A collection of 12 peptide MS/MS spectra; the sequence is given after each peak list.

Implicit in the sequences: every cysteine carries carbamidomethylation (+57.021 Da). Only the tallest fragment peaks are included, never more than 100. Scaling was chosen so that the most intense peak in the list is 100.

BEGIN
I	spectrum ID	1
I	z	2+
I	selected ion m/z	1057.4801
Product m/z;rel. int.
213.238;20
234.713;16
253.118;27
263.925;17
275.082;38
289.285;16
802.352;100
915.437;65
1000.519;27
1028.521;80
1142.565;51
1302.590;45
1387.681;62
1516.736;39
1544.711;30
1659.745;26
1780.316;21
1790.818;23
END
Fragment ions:
b6 802.352
b8 1028.521
b7 915.437
b9 1142.565
b10 1302.590
internal NC 275.082
b12 1544.711
y2 253.118
a8 1000.519
b13 1659.745
Top hit: IQCREDLINCLEDTTSF (firm, 99%)
Precursor mass error: +0.0 ppm
Protein: Phospholipase A(2) (C31H1.5, Q18339)

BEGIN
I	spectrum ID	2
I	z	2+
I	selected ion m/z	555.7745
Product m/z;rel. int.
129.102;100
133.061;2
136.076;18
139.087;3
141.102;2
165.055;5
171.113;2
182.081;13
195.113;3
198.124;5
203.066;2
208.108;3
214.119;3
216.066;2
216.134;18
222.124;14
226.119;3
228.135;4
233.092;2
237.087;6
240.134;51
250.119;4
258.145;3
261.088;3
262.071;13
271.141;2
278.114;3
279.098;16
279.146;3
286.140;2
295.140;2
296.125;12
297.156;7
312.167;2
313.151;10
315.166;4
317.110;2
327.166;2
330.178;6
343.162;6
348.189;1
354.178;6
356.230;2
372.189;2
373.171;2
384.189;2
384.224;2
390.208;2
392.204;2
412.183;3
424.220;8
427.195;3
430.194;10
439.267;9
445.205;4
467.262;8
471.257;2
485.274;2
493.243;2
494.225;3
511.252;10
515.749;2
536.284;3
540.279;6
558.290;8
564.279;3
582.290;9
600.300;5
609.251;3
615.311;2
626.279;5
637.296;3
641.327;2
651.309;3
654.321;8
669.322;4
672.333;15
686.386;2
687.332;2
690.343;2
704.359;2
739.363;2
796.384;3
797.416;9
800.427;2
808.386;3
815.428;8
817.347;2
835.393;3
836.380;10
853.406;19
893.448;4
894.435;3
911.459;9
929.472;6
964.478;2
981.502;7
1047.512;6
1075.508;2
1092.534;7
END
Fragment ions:
b2-H2O 240.134
y8 853.406
imm(Y) 136.076
internal SK 216.134
y2-NH3 279.098
y1 182.081
y2 296.125
y8-NH3 836.380
y4 511.252
b9-H2O 911.459
b6-H2O 582.290
b8-H2O 797.416
b8 815.428
y3 424.220
b5-H2O 467.262
y9 981.502
b3-H2O 297.156
b9 929.472
b4-H2O 354.178
internal SKN 330.178
internal GGLD 343.162
y5 626.279
b6 600.300
internal SK-H2O 198.124
internal GGL 228.135
internal DSKN 445.205
b7-H2O 669.322
b3 315.166
y5-NH3 609.251
y4-NH3 494.225
b2 258.145
y8-H2O 835.393
y7 796.384
y2-H2O 278.114
b5 485.274
internal DS 203.066
b7 687.332
internal SKN-H2O 312.167
y9-NH3 964.478
y6 739.363
internal GLD 286.140
internal GL 171.113
internal KGGL 356.230
internal GLDS 373.171
b4 372.189
y4-H2O 493.243
Top hit: EKGGLDSKNY (firm, 99%)
Precursor mass error: -0.8 ppm
Protein: Asparagine--tRNA ligase, cytoplasmic (nars-1, Q19722)

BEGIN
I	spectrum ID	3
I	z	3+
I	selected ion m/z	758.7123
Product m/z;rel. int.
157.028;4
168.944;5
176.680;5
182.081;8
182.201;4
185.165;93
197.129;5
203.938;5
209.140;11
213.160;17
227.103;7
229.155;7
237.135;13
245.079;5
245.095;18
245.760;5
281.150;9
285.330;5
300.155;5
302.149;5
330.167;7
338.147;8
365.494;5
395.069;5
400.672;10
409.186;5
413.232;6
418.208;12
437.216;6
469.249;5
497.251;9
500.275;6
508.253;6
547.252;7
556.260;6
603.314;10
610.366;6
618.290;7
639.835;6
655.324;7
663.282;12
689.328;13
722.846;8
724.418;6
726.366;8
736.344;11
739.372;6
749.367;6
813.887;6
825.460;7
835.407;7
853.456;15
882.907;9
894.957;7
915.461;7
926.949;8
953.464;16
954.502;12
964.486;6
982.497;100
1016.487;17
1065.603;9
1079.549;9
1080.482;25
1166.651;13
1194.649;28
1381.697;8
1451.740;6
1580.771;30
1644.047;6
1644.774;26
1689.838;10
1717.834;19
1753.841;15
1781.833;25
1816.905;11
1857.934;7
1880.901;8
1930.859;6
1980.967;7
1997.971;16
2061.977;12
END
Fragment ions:
a2 185.165
b10 1194.649
y9 1080.482
y9-CH4SO 1016.487
b2 213.160
y17-CH4SO 1997.971
y6 689.328
a10 1166.651
y3 418.208
y17 2061.977
internal PM(ox)FAAE 663.282
y2 281.150
b9 1065.603
internal AEH 338.147
y1 182.081
y5 618.290
y4 547.252
internal PERKV 610.366
internal AEHV 437.216
internal AAEH 409.186
Top hit: VIPERKVNEEPM(ox)FAAEHVY (firm, 99%)
Precursor mass error: +0.0 ppm

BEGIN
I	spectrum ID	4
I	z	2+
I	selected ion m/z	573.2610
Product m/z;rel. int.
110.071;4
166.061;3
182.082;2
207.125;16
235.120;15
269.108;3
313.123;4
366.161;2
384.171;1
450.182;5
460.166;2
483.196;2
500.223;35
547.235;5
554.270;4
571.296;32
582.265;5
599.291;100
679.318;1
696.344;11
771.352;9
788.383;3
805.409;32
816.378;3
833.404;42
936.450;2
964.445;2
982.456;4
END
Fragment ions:
b5 599.291
b7 833.404
b4 500.223
a5 571.296
a7 805.409
internal PH-CO 207.125
internal PH 235.120
b6 696.344
y3 450.182
y4 547.235
b5-NH3 582.265
y2 313.123
imm(H) 110.071
b7-NH3 816.378
internal HM 269.108
y1 182.082
internal PHM 366.161
b8 964.445
b4-NH3 483.196
a8 936.450
b6-NH3 679.318
Top hit: RNDNVPHMY (firm, 99%)
Precursor mass error: -0.8 ppm
Protein: Cytochrome b-c1 complex subunit 1, mitochondrial (ucr-1, P98080)

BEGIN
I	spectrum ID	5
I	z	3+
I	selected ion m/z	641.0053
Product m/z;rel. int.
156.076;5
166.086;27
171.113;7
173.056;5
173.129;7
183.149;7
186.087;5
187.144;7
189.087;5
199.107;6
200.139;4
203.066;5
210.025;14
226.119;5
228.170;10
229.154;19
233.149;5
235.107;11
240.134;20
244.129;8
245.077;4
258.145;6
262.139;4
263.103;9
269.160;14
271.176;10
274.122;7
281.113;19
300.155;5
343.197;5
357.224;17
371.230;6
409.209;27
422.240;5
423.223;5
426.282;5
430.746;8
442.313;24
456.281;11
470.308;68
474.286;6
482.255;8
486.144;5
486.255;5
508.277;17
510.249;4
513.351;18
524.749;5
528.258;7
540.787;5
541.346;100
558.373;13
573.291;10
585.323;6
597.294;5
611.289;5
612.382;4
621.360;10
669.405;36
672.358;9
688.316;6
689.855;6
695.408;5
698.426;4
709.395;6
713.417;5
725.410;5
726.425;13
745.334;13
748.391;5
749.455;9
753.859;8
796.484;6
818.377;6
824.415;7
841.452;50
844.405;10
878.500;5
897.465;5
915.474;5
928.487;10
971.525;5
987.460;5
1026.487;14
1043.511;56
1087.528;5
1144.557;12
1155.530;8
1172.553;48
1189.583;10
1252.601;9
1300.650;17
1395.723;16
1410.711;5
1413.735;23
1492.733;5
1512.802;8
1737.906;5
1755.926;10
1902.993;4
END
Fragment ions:
b5 541.346
b4 470.308
b10 1043.511
b8 841.452
b11 1172.553
b6 669.405
y1 166.086
y3 409.209
a4 442.313
b13 1413.735
internal EK-H2O 240.134
y2 281.113
a5 513.351
y4 508.277
b3 357.224
b12 1300.650
b13-H2O 1395.723
b10-NH3 1026.487
b7 726.425
a11 1144.557
internal IVKD 456.281
b16 1755.926
b9 928.487
y5 621.360
internal VK 228.170
b5 2+ 271.176
y2-H2O 263.103
y11 1252.601
y6 749.455
internal KD 244.129
b11-NH3 1155.530
y7-H2O 2+ 430.746
b14 1512.802
b7-NH3 709.395
internal EK 258.145
internal EKI 371.230
internal VKD 343.197
internal DS 203.066
b16-H2O 1737.906
y9 2+ 540.787
y7 878.500
b14-NH3 2+ 748.391
internal DEKI 486.255
internal QG 186.087
internal GD 173.056
a7 698.426
internal DE 245.077
Top hit: RVTIAQGDSDEKIVKDF (firm, 99%)
Precursor mass error: -0.6 ppm
Protein: Mitochondrial Ribosomal Protein, Small (mrps-22, Q9U3Q0)

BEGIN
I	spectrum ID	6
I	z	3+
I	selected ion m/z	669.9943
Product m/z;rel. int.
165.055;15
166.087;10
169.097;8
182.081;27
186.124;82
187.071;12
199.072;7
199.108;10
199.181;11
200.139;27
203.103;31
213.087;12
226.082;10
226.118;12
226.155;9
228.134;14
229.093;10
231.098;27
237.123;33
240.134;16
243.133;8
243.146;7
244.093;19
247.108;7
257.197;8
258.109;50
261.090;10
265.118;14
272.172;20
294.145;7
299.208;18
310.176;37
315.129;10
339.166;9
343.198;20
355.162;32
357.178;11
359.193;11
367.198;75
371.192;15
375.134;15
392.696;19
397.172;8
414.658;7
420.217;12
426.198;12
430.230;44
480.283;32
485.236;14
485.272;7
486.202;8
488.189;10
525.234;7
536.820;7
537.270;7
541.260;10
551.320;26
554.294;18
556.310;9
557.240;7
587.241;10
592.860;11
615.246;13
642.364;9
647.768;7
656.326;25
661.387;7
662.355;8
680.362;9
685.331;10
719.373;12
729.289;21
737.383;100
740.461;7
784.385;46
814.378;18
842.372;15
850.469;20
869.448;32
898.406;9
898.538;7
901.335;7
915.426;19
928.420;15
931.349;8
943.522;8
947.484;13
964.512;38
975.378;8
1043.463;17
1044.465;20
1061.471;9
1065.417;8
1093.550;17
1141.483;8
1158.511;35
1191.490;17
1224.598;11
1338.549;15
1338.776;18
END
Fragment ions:
y7 737.383
internal GK 186.124
y3 367.198
internal EQ 258.109
b7 784.385
b4 430.230
y9 964.512
y2 310.176
b10 1158.511
internal PEQ 355.162
y4 480.283
a2 203.103
internal KA 200.139
y1 182.081
b2 231.098
y5 551.320
b6 656.326
internal PEQMEN 729.289
b9 1044.465
y8 850.469
b8 915.426
b7 2+ 392.696
internal EN 244.093
internal IGK 299.208
y10 1093.550
internal IGEA 371.192
internal MEN 375.134
internal NI 228.134
internal PEQME 615.246
y9-NH3 947.484
internal GE 187.071
b2-H2O 213.087
y7-H2O 719.373
internal APEQ 426.198
internal ENI 357.178
b3 359.193
y11 1224.598
internal ME 261.090
internal EN-H2O 226.082
y6 680.362
internal ENI-H2O 339.166
b8-NH3 898.406
internal AP 169.097
y6-H2O 662.355
internal PEQM 486.202
b10-NH3 1141.483
Top hit: TEKAPEQMENIGEAIGKY (firm, 99%)
Precursor mass error: -0.4 ppm
Protein: Nuclear cap-binding protein subunit 1 (ncbp-1, O01763)

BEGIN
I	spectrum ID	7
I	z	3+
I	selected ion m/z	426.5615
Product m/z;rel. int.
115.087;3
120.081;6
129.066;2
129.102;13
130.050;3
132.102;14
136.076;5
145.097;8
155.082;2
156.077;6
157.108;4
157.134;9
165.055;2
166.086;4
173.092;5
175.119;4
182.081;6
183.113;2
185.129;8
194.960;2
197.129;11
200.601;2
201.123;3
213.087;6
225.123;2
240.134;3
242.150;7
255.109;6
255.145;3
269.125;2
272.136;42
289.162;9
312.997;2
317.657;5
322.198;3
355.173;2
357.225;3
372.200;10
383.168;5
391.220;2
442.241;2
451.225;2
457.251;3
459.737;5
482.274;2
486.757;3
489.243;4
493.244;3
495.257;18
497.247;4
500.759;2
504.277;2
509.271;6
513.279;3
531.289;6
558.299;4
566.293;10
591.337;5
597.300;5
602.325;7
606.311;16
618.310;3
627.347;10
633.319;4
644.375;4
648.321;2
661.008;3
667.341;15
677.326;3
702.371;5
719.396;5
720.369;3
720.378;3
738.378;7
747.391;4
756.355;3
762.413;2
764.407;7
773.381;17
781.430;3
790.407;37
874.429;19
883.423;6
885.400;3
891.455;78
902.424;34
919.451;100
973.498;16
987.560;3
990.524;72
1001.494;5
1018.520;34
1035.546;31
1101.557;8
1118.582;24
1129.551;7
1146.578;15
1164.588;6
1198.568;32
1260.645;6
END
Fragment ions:
b7 919.451
a7 891.455
a8 990.524
b2 272.136
b6 790.407
b8 1018.520
b7-NH3 902.424
a9 1118.582
b6-NH3 773.381
b9 1146.578
y1 132.102
a3 372.200
y5-NH3 627.347
y2-H2O 242.150
y6-NH3 764.407
b9-NH3 1129.551
b2-NH3 255.109
b8-NH3 1001.494
b3-NH3 383.168
b5 2+ 317.657
internal PHREVQ 747.391
b4 497.247
y5 644.375
y6 781.430
internal REVQ 513.279
b8-H2O 2+ 500.759
y6 2+ 391.220
a6 762.413
b7-H2O 2+ 451.225
b3 2+ 200.601
Top hit: RDQPHREVQL (firm, 99%)
Precursor mass error: -0.8 ppm
Protein: Vitellogenin-2 (vit-2, P05690)

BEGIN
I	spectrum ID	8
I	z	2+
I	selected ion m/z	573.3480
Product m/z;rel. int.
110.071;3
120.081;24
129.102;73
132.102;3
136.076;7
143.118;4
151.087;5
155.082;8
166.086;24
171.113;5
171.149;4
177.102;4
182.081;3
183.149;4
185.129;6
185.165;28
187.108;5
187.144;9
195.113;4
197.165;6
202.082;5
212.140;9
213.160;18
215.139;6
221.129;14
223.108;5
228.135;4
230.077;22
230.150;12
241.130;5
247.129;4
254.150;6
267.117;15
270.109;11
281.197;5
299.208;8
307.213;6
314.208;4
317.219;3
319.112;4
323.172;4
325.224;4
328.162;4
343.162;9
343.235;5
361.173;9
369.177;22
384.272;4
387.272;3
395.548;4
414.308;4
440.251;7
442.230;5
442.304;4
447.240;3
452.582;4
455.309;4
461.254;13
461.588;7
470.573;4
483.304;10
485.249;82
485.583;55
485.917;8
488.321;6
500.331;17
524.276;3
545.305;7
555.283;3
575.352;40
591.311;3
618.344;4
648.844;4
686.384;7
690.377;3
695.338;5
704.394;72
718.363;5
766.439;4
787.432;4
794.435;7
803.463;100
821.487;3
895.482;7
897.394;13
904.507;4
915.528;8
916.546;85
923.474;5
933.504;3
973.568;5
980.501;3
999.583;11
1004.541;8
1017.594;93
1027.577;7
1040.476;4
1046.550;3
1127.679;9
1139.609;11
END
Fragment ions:
y7 803.463
y9 1017.594
y8 916.546
y6 704.394
y5 575.352
y2-H2O 213.160
b2 230.150
y9-H2O 999.583
b2-H2O 212.140
b8 915.528
y6-H2O 686.384
y4 488.321
b3 343.235
a4 414.308
b3-H2O 325.224
internal TIV 314.208
b4 442.304
y3 387.272
y1 132.102
Top hit: KTIVESTRVL (firm, 99%)
Precursor mass error: -0.1 ppm
Protein: CDK5RAP3 protein homolog (cdkr-3, Q9U2Y2)

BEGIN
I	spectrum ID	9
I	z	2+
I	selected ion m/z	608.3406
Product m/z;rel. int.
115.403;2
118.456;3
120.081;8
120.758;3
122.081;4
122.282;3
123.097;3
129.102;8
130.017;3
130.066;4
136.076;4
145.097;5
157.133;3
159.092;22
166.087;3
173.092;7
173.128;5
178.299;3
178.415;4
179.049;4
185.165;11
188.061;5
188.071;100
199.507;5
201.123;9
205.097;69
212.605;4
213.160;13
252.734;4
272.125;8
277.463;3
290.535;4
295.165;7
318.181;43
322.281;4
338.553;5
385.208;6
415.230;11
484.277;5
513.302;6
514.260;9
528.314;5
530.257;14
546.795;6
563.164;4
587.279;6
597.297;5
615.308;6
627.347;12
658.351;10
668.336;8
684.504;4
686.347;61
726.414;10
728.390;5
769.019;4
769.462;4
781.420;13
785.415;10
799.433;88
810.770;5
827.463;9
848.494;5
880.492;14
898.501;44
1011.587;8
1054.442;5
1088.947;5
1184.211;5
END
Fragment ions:
b9 799.433
y1 205.097
b8 686.347
b10 898.501
y2 318.181
imm(W) 159.092
b6 530.257
b10-H2O 880.492
b9-H2O 781.420
internal VI 213.160
internal VI-CO 185.165
b5 415.230
a8 658.351
b11 1011.587
b8-H2O 668.336
internal DGV 272.125
b2 173.092
internal DGVI 385.208
b7 587.279
a2 145.097
Top hit: ATGGKDGVIVLW (firm, 99%)
Precursor mass error: +0.6 ppm
Protein: Small-subunit processome Utp12 domain-containing protein (CELE_F13H8.2, Q19433)

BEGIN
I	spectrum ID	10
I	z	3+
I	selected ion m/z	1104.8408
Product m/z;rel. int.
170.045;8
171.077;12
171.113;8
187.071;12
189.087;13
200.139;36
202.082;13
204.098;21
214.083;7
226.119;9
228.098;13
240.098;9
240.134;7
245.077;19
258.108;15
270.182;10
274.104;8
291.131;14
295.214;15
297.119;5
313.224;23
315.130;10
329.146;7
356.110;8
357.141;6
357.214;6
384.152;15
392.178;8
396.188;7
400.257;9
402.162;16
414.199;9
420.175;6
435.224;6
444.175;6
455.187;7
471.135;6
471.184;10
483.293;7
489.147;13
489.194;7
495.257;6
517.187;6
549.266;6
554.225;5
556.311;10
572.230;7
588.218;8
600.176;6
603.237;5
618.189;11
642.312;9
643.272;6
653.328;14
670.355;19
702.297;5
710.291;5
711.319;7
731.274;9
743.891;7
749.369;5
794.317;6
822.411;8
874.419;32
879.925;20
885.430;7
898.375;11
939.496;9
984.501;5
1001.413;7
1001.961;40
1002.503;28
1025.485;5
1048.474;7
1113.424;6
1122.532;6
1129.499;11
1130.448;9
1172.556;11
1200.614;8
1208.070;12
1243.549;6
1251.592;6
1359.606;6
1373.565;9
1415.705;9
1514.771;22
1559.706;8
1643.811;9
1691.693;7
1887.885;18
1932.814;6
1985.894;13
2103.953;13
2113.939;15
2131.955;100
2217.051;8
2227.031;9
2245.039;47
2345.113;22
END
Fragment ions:
b19 2131.955
b20 2245.039
b18 2+ 1001.961
b2 200.139
b8 874.419
b9 1002.503
b3 313.224
b14 1514.771
y2 204.098
b16 2+ 879.925
internal ED 245.077
b17 1887.885
b19-H2O 2113.939
b3-H2O 295.214
y3 291.131
internal SN 202.082
a19 2103.953
internal ST 189.087
internal EDED 489.147
b18-NH3 1985.894
y2-NH3 187.071
internal ST-H2O 171.077
b22 2+ 1208.070
y10 898.375
b21 2+ 1172.556
internal PTNTVE 642.312
b4 400.257
b15 1643.811
b20-H2O 2227.031
b13 1415.705
internal PTNT 414.199
y3-NH3 274.104
internal VA 171.113
b15 2+ 822.411
a20 2217.051
b11 1200.614
y4 392.178
b5-H2O 483.293
b23 2+ 1251.592
y9-NH3 794.317
y8 710.291
b9-H2O 984.501
Top hit: AKISTEEDKPTNTVEDEDEIVASTSGSSTSNA (firm, 99%)
Precursor mass error: -0.2 ppm
Protein: peptidylprolyl isomerase (fkb-6, O45418)

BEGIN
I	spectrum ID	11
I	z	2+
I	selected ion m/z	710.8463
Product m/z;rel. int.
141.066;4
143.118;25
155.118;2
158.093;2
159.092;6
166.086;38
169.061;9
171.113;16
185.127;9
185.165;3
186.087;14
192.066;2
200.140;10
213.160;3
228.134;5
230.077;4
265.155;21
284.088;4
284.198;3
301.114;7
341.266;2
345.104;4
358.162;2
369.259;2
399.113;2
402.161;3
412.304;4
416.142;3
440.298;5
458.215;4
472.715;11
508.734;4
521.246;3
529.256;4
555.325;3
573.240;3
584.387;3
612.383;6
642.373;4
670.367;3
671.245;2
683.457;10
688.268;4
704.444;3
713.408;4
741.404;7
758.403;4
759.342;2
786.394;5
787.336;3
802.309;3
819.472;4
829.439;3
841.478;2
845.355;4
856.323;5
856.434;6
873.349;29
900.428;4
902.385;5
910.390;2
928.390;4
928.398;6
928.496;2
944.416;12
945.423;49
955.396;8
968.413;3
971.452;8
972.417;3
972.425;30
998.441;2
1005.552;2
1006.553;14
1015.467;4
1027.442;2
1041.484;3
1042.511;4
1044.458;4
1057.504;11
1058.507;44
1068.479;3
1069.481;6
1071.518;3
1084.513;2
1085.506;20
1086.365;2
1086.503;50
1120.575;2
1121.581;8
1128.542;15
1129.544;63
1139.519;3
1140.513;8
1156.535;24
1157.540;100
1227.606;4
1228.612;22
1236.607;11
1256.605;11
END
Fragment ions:
y1 166.086
b7 873.349
b10 1156.535
y2 265.155
b9 1085.506
a10 1128.542
b2 186.087
a8 944.416
a9 1057.504
b2-NH3 169.061
b8-NH3 955.396
b3 301.114
imm(W) 159.092
internal RVIA 440.298
b7-NH3 856.323
internal WDR 458.215
y7 819.472
internal NDD 345.104
a7 845.355
b3-NH3 284.088
y6 704.444
internal DWDR 573.240
internal VIA 284.198
b8 972.417
b4 416.142
b10-NH3 1139.519
b9-NH3 1068.479
y9 1120.575
internal RVI 369.259
y8 1005.552
b4-NH3 399.113
a2 158.093
Top hit: ANDDWDRVIAVF (firm, 99%)
Precursor mass error: -0.2 ppm
Protein: Cell division cycle protein 73 (cdc-73, Q9N5U5)

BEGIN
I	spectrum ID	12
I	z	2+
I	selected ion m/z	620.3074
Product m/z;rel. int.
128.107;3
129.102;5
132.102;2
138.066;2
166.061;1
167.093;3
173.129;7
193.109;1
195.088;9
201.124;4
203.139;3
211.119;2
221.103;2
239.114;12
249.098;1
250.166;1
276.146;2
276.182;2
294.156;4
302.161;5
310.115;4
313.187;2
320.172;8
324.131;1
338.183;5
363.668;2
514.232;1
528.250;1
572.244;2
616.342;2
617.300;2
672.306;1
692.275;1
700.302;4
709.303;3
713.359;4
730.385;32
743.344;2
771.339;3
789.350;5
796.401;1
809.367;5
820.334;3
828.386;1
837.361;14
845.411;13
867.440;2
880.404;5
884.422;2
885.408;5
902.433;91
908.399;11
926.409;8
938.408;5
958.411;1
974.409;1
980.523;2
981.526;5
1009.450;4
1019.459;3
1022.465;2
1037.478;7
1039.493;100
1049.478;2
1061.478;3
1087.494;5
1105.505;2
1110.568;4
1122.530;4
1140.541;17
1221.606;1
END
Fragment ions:
y9 1039.493
y8 902.433
y6 730.385
y10 1140.541
y7 845.411
internal TH 239.114
internal HG 195.088
b3-H2O 320.172
b9 1037.478
a2 173.129
y8-NH3 885.408
b3 338.183
b2 201.124
y6-NH3 713.359
y10-H2O 1122.530
internal HGD 310.115
internal HG-CO 167.093
y2 203.139
b9-H2O 1019.459
y1 132.102
y8-H2O 884.422
internal TH-H2O 221.103
y9-NH3 1022.465
y5 616.342
internal TH-CO 211.119
y3-H2O 313.187
y7-NH3 828.386
internal NREQ 528.250
Top hit: VTHGDNREQAL (firm, 99%)
Precursor mass error: -0.1 ppm
Protein: Propionyl-CoA carboxylase alpha chain, mitochondrial (pcca-1, Q19842)

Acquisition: Species: Caenorhabditis elegans. Peptides were generated by digestion with chymotrypsin.